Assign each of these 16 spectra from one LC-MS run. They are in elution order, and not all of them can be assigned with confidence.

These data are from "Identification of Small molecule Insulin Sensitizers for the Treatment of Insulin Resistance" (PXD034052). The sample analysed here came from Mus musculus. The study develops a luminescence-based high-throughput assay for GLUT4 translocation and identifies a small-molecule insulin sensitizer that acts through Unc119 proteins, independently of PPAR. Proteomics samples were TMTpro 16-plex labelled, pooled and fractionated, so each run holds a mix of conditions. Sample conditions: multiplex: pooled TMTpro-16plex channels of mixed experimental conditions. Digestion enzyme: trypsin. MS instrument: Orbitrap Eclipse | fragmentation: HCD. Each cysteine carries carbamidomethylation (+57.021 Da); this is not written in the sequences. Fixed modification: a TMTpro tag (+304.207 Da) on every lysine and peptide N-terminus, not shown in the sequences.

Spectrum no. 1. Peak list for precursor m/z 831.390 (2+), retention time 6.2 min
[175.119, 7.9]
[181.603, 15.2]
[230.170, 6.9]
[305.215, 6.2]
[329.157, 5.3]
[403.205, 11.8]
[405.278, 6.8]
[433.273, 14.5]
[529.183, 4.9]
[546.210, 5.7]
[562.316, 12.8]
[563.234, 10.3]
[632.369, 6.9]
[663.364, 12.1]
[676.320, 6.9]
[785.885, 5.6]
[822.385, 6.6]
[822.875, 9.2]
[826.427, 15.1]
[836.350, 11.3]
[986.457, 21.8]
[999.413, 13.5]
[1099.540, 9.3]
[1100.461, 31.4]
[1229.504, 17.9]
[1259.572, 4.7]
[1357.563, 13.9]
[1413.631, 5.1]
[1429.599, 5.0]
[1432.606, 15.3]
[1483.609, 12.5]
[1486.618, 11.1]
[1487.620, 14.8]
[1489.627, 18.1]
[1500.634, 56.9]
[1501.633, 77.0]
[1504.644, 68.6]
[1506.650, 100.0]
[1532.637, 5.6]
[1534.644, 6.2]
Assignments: y1 +R = 175.119 | y4 +GNG = 403.205 | y5 +C = 563.234 | y6 +I = 676.320 | y7 +C = 836.350 | y8 +Y = 999.413 | y9 +T = 1100.461 | y10 +E = 1229.504 | b1 +Q = 433.273 | b2 +E = 562.316 | b3 +T = 663.364 | b4 +Y = 826.427 | b5 +C = 986.457 | b6 +I = 1099.540 | b7 +C = 1259.572 | y3-NH3 = 329.157 | y5-NH3 = 546.210 | a1 = 405.278 | precursor-H2O++ = 822.385 | precursor-NH3++ = 822.875 | tag ion = 305.215
Likeliest peptide: QETYCICGNGR 99%
Explained intensity: 35%

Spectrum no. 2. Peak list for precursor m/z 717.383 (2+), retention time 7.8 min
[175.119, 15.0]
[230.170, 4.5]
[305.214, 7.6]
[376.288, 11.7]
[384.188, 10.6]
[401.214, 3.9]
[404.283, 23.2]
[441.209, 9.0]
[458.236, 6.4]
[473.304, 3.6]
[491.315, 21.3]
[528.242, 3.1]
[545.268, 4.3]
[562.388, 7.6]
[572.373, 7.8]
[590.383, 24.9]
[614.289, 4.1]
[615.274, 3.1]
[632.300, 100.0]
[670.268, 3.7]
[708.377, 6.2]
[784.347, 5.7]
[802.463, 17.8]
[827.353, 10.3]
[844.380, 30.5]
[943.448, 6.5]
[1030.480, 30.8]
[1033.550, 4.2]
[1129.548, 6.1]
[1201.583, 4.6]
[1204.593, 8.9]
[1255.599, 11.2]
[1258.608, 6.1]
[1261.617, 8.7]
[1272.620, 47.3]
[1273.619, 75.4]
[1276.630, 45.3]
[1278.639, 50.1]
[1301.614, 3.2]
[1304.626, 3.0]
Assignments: y1 +R = 175.119 | y3 +PE = 401.214 | y4 +G = 458.236 | y5 +S = 545.268 | y6 +S = 632.300 | y8 +PD = 844.380 | y9 +V = 943.448 | y10 +S = 1030.480 | b1 +V = 404.283 | b2 +S = 491.315 | b3 +V = 590.383 | b5 +PD = 802.463 | b8 +SSG = 1033.550 | y3-NH3 = 384.188 | y4-NH3 = 441.209 | y5-NH3 = 528.242 | y6-H2O = 614.289 | y6-NH3 = 615.274 | y8-NH3 = 827.353 | b2-H2O = 473.304 | b3-H2O = 572.373 | a1 = 376.288 | a3 = 562.388 | precursor-H2O++ = 708.377 | tag ion = 305.214
Likeliest peptide: VSVPDSSGPER 99%
Explained intensity: 57%

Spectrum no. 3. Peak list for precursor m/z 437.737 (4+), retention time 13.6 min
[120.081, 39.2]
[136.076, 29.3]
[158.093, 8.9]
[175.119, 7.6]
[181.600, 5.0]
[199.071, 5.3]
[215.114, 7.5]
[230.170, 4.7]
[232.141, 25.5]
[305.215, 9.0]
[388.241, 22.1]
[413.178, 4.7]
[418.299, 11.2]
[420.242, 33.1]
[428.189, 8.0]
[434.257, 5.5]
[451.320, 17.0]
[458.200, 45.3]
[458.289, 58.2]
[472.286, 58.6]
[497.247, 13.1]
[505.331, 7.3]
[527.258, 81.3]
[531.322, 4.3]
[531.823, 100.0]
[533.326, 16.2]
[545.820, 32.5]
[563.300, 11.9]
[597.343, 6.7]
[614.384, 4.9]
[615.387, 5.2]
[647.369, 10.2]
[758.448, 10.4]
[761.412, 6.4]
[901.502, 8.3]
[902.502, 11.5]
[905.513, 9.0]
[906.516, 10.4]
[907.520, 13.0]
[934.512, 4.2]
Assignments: y1 +R = 175.119 | y2 +G = 232.141 | y5 +PS(-18.01)E = 527.258 | b1 +L = 418.299 | b2 +S = 505.331 | b4++ +NR = 388.241 | b6++ +PA = 472.286 | b7++ +F = 545.820 | y1-NH3 = 158.093 | y2-NH3 = 215.114 | y4-NH3 = 413.178 | b4-NH3 = 758.448 | S(-18.01)E internal = 199.071 | imm(F) = 120.081 | tag ion = 305.215
Likeliest peptide: LSNRPAFMPS(-18.01)EGR 70% or LSNRPAFMPSE(-18.01)GR 20%
The site of the modification is ambiguous.

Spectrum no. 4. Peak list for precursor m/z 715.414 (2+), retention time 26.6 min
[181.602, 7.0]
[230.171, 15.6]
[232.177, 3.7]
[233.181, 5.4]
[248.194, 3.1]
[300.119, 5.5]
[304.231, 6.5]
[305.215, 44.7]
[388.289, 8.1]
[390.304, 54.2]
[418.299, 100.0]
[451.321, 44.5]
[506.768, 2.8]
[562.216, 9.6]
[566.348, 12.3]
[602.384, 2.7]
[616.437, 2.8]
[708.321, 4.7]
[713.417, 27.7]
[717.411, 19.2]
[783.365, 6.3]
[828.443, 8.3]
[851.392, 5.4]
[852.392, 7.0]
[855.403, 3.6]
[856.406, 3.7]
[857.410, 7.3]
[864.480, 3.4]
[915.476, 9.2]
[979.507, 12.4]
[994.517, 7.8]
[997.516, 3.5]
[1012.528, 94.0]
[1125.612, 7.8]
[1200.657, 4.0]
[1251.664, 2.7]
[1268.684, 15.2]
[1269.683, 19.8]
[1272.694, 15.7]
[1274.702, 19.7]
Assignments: y1 +K = 451.321 | y2 +D = 566.348 | y3 +F = 713.417 | y4 +D = 828.443 | y5 +S = 915.476 | y6 +P = 1012.528 | y6++ = 506.768 | b1 +L = 418.299 | b3 +PS = 602.384 | b4 +D = 717.411 | b5 +F = 864.480 | b6 +D = 979.507 | y6-H2O = 994.517 | a1 = 390.304 | PSD internal = 300.119 | PSDFD internal = 562.216 | tag ion = 305.215
Likeliest peptide: LPSDFDK 99%
Explained intensity: 72%

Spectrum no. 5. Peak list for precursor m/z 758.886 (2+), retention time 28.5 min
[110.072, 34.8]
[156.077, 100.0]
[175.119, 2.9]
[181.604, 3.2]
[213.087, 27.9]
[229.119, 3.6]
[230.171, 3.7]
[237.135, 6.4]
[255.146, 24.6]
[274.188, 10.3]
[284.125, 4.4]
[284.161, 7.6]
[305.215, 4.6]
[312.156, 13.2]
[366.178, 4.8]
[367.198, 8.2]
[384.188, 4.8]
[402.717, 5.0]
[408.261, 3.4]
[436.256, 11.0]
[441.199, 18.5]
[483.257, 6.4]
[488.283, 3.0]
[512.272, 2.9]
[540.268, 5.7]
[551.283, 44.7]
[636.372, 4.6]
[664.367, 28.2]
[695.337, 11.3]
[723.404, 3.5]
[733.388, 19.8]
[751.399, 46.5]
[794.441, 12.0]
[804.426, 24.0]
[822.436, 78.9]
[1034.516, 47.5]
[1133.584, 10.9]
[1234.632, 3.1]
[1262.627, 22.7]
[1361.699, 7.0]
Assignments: y1 +H = 156.077 | y2 +V = 255.146 | y3 +E = 384.188 | y4 +V = 483.257 | y6 +PD = 695.337 | b1 +M = 436.256 | b2 +D = 551.283 | b3 +I = 664.367 | b4 +S = 751.399 | b5 +A = 822.436 | b7 +PD = 1034.516 | b8 +V = 1133.584 | b9 +E = 1262.627 | b10 +V = 1361.699 | y2-H2O = 237.135 | y3-H2O = 366.178 | b4-H2O = 733.388 | b5-H2O = 804.426 | a1 = 408.261 | a3 = 636.372 | a4 = 723.404 | a5 = 794.441 | a9 = 1234.632 | PD internal = 213.087 | DI internal = 229.119 | APD internal = 284.125 | PDV internal = 312.156 | PDVE internal = 441.199 | PDVEV internal = 540.268 | imm(H) = 110.072 | tag ion = 305.215
Likeliest peptide: MDISAPDVEVH 99%
Explained intensity: 93%

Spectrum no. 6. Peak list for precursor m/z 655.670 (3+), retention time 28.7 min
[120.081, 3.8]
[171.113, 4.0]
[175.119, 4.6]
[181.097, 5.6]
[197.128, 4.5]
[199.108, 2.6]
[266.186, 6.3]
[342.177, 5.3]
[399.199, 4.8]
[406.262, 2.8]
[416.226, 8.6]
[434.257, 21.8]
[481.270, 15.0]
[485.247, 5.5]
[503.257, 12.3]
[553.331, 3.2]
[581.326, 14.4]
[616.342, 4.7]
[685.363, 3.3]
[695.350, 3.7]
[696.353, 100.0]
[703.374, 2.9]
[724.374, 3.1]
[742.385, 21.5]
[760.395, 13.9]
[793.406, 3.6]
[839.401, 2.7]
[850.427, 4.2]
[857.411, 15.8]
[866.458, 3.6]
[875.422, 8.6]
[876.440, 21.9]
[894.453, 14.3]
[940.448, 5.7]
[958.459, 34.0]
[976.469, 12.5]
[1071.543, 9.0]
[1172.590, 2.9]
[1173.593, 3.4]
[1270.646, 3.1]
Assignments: y1 +R = 175.119 | y4 +GPS = 416.226 | y5 +S = 503.257 | y6 +L = 616.342 | y7 +S(-18.01) = 685.363 | y8 +G = 742.385 | y9 +D = 857.411 | y10 +T = 958.459 | y11 +I = 1071.543 | y12 +T = 1172.590 | b1 +E = 434.257 | b2 +F = 581.326 | b3 +D = 696.353 | b4 +P = 793.406 | b5 +T = 894.453 | y3-NH3 = 342.177 | y4-NH3 = 399.199 | y5-H2O = 485.247 | y8-H2O = 724.374 | y9-H2O = 839.401 | y10-H2O = 940.448 | b5-H2O = 876.440 | a1 = 406.262 | a2 = 553.331 | a5 = 866.458 | PT-CO internal = 171.113 | PT-H2O internal = 181.097 | PT internal = 199.108 | imm(F) = 120.081 | y12 isotope = 1173.593
Likeliest peptide: EFDPTITDGS(-18.01)LSGPSR 40% or EFDPTITD(-18.01)GSLSGPSR 25% or EFDPTIT(-18.01)DGSLSGPSR 20%
The site of the modification is ambiguous.

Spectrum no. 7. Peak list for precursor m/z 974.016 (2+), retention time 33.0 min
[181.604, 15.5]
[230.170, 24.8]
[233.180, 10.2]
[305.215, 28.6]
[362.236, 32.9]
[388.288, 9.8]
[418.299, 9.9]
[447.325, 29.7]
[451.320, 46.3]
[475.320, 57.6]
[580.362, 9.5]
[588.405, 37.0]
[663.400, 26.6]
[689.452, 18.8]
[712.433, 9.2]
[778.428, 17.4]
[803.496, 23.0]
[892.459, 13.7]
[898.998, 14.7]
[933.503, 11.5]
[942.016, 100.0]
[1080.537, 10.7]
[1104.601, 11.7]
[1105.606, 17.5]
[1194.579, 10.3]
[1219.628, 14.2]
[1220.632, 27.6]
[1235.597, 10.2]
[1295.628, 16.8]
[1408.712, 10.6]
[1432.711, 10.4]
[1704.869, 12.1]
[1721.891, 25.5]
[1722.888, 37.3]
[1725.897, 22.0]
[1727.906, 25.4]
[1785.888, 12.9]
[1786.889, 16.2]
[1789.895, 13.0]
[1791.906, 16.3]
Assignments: y1 +K = 451.320 | y3 +NF = 712.433 | b1 +L = 418.299 | b5 = 892.459 | b8 +IDD = 1235.597 | tag ion = 305.215
Likeliest peptide: LSEEEIDDNFK 70%

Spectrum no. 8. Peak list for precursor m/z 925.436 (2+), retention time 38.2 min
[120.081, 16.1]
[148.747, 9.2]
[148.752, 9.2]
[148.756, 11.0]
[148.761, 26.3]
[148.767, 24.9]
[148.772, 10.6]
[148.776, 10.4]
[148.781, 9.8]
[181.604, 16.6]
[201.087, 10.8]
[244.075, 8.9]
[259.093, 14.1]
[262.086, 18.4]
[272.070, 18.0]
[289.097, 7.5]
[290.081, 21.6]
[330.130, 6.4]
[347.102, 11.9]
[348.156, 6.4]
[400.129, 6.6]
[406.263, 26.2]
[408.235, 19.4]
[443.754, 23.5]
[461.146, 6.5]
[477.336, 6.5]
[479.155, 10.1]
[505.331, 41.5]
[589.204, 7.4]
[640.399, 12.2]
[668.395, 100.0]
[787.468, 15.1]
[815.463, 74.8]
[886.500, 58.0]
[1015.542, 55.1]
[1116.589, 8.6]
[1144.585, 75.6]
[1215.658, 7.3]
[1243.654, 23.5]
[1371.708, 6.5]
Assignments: y4 = 479.155 | b1 +T = 406.263 | b2 +V = 505.331 | b3 +Y = 668.395 | b4 +F = 815.463 | b5 +A = 886.500 | b6 +E = 1015.542 | b7 +E = 1144.585 | b8 +V = 1243.654 | b9 +Q = 1371.708 | y4-H2O = 461.146 | y5-H2O = 589.204 | a2 = 477.336 | a3 = 640.399 | a4 = 787.468 | a7 = 1116.589 | a8 = 1215.658 | AE internal = 201.087 | EE internal = 259.093 | CE-CO internal = 262.086 | CE-H2O internal = 272.070 | QC internal = 289.097 | CE internal = 290.081 | AEE internal = 330.130 | CEG internal = 347.102 | FAE internal = 348.156 | imm(F) = 120.081
Likeliest peptide: TVYFAEEVQCEGN 99%
Explained intensity: 78%

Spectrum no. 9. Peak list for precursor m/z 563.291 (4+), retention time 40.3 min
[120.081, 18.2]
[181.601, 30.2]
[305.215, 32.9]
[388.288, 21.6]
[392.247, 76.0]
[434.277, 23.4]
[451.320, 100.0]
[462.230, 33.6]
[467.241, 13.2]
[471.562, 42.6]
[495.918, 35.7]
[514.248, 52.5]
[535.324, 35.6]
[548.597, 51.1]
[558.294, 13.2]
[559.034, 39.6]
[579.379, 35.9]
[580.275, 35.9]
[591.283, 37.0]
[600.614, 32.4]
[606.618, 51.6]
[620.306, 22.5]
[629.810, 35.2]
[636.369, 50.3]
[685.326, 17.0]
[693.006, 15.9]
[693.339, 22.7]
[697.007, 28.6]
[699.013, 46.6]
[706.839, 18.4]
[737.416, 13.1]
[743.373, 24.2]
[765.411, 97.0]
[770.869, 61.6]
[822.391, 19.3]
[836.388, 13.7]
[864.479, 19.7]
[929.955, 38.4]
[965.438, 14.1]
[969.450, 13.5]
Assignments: y1 +K = 451.320 | y2 +Q = 579.379 | y8++ = 580.275 | y9++ +V = 629.810 | y11++ +VQ = 743.373 | y14++ +PFE = 929.955 | b1 +S = 392.247 | b3 +PF = 636.369 | b4 +E = 765.411 | b5 +V = 864.479 | y10-NH3++ = 685.326 | a4 = 737.416 | precursor-NH3++++ = 559.034 | imm(F) = 120.081 | tag ion = 305.215
Likeliest peptide: SPFEVQVGPEAGMQK with a calcium ion in place of two protons (+37.947 Da) (unlocalised) 90%

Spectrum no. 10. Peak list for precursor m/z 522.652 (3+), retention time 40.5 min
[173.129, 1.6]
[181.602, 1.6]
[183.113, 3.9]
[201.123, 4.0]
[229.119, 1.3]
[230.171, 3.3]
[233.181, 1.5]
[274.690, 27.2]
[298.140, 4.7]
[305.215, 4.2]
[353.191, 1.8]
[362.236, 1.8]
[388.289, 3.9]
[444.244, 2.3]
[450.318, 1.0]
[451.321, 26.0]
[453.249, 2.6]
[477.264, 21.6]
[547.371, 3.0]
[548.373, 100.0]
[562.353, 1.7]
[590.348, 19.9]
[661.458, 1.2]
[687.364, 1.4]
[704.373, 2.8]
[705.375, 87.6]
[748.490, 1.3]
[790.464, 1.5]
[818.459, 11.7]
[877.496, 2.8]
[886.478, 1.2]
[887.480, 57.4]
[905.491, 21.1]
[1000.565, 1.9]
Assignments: y1 +K = 451.321 | y2 +P = 548.373 | y2++ = 274.690 | y3 +I = 661.458 | y4 +S = 748.490 | b1 +G = 362.236 | b2 +D = 477.264 | b3 +L = 590.348 | b4 +D = 705.375 | b5 +I = 818.459 | b6 +S = 905.491 | b4-H2O = 687.364 | b6-H2O = 887.480 | b7-H2O = 1000.565 | a3 = 562.353 | a5 = 790.464 | a6 = 877.496 | IS-CO internal = 173.129 | IS-H2O internal = 183.113 | IS internal = 201.123 | DL internal = 229.119 | tag ion = 305.215
Likeliest peptide: GDLDISIPK 99%
Explained intensity: 93%

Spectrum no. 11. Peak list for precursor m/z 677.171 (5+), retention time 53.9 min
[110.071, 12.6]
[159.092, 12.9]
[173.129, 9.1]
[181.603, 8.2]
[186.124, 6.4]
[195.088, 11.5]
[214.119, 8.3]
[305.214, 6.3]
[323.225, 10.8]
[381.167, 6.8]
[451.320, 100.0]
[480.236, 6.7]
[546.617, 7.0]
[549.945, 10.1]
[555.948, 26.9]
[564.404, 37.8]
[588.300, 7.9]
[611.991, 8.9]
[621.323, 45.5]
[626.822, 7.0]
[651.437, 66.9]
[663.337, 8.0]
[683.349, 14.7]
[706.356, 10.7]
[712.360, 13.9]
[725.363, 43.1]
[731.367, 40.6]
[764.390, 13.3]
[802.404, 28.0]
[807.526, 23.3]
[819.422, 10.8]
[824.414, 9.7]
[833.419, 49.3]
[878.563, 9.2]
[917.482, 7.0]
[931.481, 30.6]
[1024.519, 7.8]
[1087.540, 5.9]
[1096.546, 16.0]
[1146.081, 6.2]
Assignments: y1 +K = 451.320 | y2 +L = 564.404 | y3 +S = 651.437 | y5 +GV = 807.526 | y6 +A = 878.563 | b13++ = 833.419 | b13+++ = 555.948 | b14+++ +P = 588.300 | b15++ +V = 931.481 | b15+++ = 621.323 | b16++ +W = 1024.519 | b16+++ = 683.349 | b17+++ +S = 712.360 | b18++ +G = 1096.546 | b18+++ = 731.367 | b19++ +V = 1146.081 | b19+++ = 764.390 | b20+++ +N = 802.404 | b13-H2O++ = 824.414 | b18-H2O++ = 1087.540 | VN-CO internal = 186.124 | HG internal = 195.088 | VN internal = 214.119 | imm(H) = 110.071 | imm(W) = 159.092 | tag ion = 305.214
Likeliest peptide: HGWVLGEHGDSSVPVWSGVNVAGVSLK 99%
Explained intensity: 80%

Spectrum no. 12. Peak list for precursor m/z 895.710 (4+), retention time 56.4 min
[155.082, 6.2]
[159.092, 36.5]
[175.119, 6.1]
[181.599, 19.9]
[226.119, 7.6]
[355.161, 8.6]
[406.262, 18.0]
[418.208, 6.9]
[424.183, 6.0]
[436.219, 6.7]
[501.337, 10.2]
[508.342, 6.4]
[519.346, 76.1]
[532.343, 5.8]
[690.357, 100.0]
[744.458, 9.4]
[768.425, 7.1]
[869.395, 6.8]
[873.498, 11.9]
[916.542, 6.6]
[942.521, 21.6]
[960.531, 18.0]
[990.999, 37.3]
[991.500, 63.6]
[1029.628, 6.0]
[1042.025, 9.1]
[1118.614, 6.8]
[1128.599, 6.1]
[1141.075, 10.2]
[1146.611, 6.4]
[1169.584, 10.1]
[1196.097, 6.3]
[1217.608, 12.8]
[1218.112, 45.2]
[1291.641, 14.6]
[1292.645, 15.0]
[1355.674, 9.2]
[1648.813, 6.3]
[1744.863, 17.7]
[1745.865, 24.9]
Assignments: y1 +R = 175.119 | y6 = 690.357 | y12 = 1355.674 | y18++ = 990.999 | y23++ = 1217.608 | b1 +T = 406.262 | b2 +I = 519.346 | b4 +PQ = 744.458 | b5 +E = 873.498 | b6 +S = 960.531 | b7 +W = 1146.611 | b2-H2O = 501.337 | b6-H2O = 942.521 | b7-H2O = 1128.599 | a7 = 1118.614 | PG internal = 155.082 | PQ internal = 226.119 | PQE internal = 355.161 | imm(W) = 159.092 | y18++ isotope = 991.500
Likeliest peptide: TIPQESWPGPTTPSPTSRPPWAVDPAFAER 90%
Explained intensity: 67%

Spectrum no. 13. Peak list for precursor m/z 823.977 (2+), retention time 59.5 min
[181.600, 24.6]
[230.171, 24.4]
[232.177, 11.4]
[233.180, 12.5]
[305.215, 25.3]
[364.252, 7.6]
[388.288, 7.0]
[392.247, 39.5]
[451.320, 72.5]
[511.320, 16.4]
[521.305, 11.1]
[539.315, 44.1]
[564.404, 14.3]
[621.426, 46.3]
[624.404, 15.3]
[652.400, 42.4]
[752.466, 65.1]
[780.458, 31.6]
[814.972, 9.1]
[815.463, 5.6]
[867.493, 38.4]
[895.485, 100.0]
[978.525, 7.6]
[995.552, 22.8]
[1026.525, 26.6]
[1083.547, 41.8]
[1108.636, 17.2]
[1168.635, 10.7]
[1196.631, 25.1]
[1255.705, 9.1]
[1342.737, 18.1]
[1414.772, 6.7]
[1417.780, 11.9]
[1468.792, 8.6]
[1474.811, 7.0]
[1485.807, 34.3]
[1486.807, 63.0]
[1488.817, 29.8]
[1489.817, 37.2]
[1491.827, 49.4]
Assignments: y1 +K = 451.320 | y2 +L = 564.404 | y3 +G = 621.426 | y4 +M = 752.466 | y5 +D = 867.493 | y6 +Q = 995.552 | y7 +L = 1108.636 | y8 +F = 1255.705 | b1 +S = 392.247 | b2 +F = 539.315 | b3 +L = 652.400 | b4 +Q = 780.458 | b5 +D = 895.485 | b6 +M = 1026.525 | b7 +G = 1083.547 | b8 +L = 1196.631 | y6-NH3 = 978.525 | b2-H2O = 521.305 | a1 = 364.252 | a2 = 511.320 | a3 = 624.404 | a8 = 1168.635 | precursor-H2O++ = 814.972 | precursor-NH3++ = 815.463 | tag ion = 305.215
Likeliest peptide: SFLQDMGLK 99%
Explained intensity: 68%

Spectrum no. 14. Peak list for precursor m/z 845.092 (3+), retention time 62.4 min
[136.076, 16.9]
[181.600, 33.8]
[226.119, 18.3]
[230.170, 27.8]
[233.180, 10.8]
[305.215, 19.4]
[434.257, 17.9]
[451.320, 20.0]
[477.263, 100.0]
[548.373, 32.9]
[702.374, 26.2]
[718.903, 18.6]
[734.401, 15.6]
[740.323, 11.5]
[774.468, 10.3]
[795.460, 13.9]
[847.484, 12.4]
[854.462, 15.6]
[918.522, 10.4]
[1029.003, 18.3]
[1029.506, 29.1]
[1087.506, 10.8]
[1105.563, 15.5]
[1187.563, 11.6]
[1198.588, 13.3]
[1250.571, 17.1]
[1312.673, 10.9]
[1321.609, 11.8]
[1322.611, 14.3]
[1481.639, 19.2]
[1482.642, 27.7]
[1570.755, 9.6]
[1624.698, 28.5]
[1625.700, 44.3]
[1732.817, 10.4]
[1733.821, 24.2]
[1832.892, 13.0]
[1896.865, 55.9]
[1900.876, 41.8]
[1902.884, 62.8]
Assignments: y1 +K = 451.320 | y2 +P = 548.373 | y11 = 1732.817 | y14++ +PQV = 1029.003 | b2 +GD = 477.263 | b4 +PQ = 702.374 | imm(Y) = 136.076 | tag ion = 305.215 | y14++ isotope = 1029.506
Likeliest peptide: GDPQVYEELFSYACPK with a sodium ion in place of a proton (+21.982 Da); the site is not settled 40%

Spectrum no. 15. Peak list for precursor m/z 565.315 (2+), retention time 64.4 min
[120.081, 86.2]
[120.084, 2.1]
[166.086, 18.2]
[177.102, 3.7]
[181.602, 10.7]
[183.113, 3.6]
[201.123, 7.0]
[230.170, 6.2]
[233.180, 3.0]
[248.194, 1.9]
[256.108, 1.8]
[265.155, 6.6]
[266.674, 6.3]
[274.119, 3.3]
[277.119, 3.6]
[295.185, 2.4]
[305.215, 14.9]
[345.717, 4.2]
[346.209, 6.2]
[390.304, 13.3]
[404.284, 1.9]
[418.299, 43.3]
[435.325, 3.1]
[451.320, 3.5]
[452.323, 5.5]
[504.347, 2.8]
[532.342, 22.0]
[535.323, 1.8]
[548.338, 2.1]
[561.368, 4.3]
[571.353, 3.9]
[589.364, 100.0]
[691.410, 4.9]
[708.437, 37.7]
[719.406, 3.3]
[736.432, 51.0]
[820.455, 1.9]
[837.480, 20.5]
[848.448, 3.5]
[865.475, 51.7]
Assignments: y1 +F = 166.086 | y2 +V = 265.155 | b1 +L = 418.299 | b2 +N = 532.342 | b3 +G = 589.364 | b4 +F = 736.432 | b5 +E = 865.475 | b3-H2O = 571.353 | b4-NH3 = 719.406 | b5-NH3 = 848.448 | a1 = 390.304 | a2 = 504.347 | a3 = 561.368 | a4 = 708.437 | a5 = 837.480 | FE internal = 277.119 | imm(F) = 120.081 | tag ion = 305.215
Likeliest peptide: LNGFEVF 99%
Explained intensity: 85%

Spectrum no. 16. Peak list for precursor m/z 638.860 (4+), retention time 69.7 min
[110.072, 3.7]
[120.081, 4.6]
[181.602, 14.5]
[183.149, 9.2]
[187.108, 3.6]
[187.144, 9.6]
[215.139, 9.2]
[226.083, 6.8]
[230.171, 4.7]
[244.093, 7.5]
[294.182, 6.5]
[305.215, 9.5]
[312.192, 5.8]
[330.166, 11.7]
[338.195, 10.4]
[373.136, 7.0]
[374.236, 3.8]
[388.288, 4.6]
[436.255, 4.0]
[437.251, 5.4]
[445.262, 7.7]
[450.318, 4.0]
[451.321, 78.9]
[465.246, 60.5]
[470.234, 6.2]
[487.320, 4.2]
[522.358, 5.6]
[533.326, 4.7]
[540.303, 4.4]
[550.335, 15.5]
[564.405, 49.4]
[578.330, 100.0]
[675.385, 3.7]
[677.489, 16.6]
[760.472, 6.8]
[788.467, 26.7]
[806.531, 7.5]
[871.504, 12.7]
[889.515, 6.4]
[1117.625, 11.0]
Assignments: y1 +K = 451.321 | y2 +L = 564.405 | y3 +L = 677.489 | y4 +E = 806.531 | b1 +C = 465.246 | b2 +L = 578.330 | b3 +P = 675.385 | b4 +I = 788.467 | b5 +T = 889.515 | b7 +LD = 1117.625 | b5-H2O = 871.504 | a1 = 437.251 | a2 = 550.335 | a4 = 760.472 | IT-CO internal = 187.144 | IT internal = 215.139 | EN-H2O internal = 226.083 | EN internal = 244.093 | PIT-H2O internal = 294.182 | PIT internal = 312.192 | TLD internal = 330.166 | ENE internal = 373.136 | PITLD internal = 540.303 | tag ion = 305.215
Likeliest peptide: CLPITLDVGTENEELLK 99%
Explained intensity: 83%